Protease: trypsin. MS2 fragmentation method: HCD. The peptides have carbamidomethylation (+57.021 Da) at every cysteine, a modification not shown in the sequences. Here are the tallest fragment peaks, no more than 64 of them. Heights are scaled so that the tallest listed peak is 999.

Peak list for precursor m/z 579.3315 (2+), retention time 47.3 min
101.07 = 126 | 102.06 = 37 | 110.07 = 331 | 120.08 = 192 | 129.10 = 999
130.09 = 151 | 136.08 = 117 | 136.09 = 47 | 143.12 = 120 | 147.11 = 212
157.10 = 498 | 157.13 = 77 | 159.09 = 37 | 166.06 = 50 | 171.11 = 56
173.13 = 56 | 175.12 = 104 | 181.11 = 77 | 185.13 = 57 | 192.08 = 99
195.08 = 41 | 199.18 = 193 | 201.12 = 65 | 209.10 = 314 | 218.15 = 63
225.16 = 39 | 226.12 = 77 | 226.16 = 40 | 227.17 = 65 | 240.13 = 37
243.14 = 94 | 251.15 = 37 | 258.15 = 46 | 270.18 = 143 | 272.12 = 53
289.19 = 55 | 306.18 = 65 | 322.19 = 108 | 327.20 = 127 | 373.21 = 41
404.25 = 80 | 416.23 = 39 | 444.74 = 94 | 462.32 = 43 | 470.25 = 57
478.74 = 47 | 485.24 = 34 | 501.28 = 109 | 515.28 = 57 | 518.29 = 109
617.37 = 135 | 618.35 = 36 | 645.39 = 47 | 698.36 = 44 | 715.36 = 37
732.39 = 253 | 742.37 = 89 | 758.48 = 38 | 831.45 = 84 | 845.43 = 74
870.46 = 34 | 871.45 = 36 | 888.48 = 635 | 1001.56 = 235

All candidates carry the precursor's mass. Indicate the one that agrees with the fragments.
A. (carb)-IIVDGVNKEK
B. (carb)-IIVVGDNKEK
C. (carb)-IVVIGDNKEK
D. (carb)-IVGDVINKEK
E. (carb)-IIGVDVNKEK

Option E. b and y ion matches: 10 for A, 9 for B, 6 for C, 6 for D and 14 for E.

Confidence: confident
Ion assignments: imm E = 102.06; a1 = 129.10; y1-NH3 = 130.09; int(IG-CO) = 143.12; y1 = 147.11; b1 = 157.10; int(IG) = 171.11; int(NK) = 243.14; y2-H2O = 258.15; b2 = 270.18; int(GVD) = 272.12; b3 = 327.20; y3 = 404.25; y7++ = 416.23; y8++ = 444.74; y9++ = 501.28; y4 = 518.29; y5 = 617.37; y6-NH3 = 715.36; y6 = 732.39; y7 = 831.45; y8-NH3 = 871.45; y8 = 888.48; y9 = 1001.56
Further peaks fit a co-eluting peptide: AHLLADM(ox)AHISGLVAAK/3 at m/z 578.65, with b2 = 209.10; y2 = 218.15; y3 = 289.19; b3 = 322.19; y7 = 645.39; y8 = 758.48